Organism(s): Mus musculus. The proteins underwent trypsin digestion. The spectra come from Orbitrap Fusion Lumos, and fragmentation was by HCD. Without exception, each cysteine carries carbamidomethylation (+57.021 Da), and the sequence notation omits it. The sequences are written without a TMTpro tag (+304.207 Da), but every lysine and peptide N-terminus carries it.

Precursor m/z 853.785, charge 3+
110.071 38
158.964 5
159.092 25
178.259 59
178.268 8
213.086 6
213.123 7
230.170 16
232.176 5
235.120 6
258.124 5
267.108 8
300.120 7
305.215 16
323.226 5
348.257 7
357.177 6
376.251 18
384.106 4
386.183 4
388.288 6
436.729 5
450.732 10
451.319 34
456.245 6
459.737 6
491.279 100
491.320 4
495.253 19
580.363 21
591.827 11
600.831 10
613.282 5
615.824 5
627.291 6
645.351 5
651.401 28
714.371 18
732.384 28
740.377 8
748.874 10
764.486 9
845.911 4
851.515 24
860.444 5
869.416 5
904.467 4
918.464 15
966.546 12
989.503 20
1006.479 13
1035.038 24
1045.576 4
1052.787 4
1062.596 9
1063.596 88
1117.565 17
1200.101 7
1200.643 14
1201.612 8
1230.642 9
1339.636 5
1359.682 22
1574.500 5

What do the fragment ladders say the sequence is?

Precursor: m/z 853.785; charge: 3+; neutral mass: 2558.333 Da.

We read the y series from the C-terminus, starting from water plus a proton (19.018):
y1 451.319: +432.301 = K(+304.21)
y2 580.363: +129.044 = E
y3 651.401: +71.038 = A
y4 764.486: +113.085 = L/I
y5 851.515: +87.029 = S
y6 966.546: +115.031 = D
y7 1063.596: +97.050 = P
y8 1200.643: +137.047 = H
MH+ - last y ion: 1358.70 = an unread stretch

b series, reading in from the N-terminus, initial value a proton (1.007):
b1 376.251: +375.244 = A with the terminal +304.21
b2 491.279: +115.028 = D
b4 645.351: +154.072 = a gap that fits G + P (order open)
b5 732.384: +87.033 = S
b6 918.464: +186.080 = W
b7 989.503: +71.039 = A
b8 1117.565: +128.062 = Q
b9 1230.642: +113.077 = L/I
b10 1359.682: +129.040 = E

Combined: AD[154.072 Da]SWAQLEHPDSLAEK. These steps give only the mass of each gap. L = Leu or Ile.

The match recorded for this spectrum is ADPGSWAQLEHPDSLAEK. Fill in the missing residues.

154.072: PG, 154.074 by calculation
Total: 2558.326 Da calculated, 2558.333 Da from the precursor.

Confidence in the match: 0.99
What each peak is: 110.071: immonium H, 159.092: immonium W, 213.086: int(DP), 235.120: int(HP), 258.124: int(WA), 267.108: int(EH), 300.120: int(PDS), 305.215: intact tag, 348.257: a1, 376.251: b1, 386.183: int(WAQ), 451.319: y1, 491.279: b2, 580.363: y2, 591.827: y8-H2O++, 600.831: y8++, 613.282: int(PDSLAE), 627.291: int(PGSWAQ), 645.351: b4, 651.401: y3, 714.371: b5-H2O, 732.384: b5, 748.874: b11++, 764.486: y4, 845.911: b13-H2O++, 851.515: y5, 918.464: b6, 966.546: y6, 989.503: b7, 1035.038: y16++, 1045.576: y7-H2O, 1063.596: y7, 1117.565: b8, 1200.643: y8, 1230.642: b9, 1359.682: b10